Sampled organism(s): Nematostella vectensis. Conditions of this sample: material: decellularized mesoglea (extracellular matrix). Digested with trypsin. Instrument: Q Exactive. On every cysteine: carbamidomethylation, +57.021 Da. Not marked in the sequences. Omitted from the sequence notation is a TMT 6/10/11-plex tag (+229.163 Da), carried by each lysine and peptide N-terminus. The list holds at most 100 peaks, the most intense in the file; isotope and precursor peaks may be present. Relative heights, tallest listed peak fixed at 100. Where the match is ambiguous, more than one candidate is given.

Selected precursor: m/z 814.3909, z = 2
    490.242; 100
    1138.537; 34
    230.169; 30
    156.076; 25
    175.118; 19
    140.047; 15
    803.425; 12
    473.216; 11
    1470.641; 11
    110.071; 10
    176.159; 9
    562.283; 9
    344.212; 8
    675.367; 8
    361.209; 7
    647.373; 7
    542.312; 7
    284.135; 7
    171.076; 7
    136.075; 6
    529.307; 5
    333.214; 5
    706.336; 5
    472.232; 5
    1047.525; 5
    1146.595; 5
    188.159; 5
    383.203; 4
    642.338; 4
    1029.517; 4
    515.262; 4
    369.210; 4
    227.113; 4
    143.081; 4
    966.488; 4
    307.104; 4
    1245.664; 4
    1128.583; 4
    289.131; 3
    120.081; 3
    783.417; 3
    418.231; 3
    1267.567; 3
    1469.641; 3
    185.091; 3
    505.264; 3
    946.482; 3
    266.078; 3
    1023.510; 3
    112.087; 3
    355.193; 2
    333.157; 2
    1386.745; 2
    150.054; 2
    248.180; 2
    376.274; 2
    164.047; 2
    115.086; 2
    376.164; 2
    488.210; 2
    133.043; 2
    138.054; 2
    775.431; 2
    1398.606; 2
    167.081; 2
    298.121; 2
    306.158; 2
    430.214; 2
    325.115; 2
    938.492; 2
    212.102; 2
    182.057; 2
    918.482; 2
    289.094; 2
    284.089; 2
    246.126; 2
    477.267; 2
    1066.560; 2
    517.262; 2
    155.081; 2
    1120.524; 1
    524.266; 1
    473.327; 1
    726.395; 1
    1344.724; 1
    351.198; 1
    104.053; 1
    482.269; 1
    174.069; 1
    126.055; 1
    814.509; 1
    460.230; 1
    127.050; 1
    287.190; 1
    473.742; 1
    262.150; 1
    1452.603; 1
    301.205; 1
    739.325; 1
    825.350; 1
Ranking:
1. MGSGIQYGDPSMR - 99%
Elemental formula: C65[13C]4H111N18[15N]O22S2 | Theoretical neutral mass: 1626.7697 Da | Precursor error: -1.5 ppm | Matched intensity: 54% | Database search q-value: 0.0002 | Protein: small monomeric GTPase (NEMVEDRAFT_v1g236786, A7RZT6) | Observed mass: 1626.767 Da | Stretches of unproven order: P10-S11
Explained peaks: 490.242 y(4); 1138.537 b(9); 230.169 intact tag; 175.118 y(1); 803.425 b(6); 473.216 y(4)-NH3; 562.283 b(4); 675.367 b(5); 361.209 b(1); 647.373 a(5); 136.075 imm. Y; 333.214 a(1); 472.232 y(4)-H2O; 966.488 b(7); 289.131 y(2)-NH3; 418.231 b(2); 1267.567 y(12); 185.091 PS internal; 505.264 b(3); 1023.510 b(8); 112.087 imm. R-NH3; 376.164 y(3)-NH3; 775.431 a(6); 167.081 PS-H2O internal; 306.158 y(2); 938.492 a(7); 477.267 a(3); 1120.524 b(9)-H2O; 104.053 imm. M; 825.350 y(7)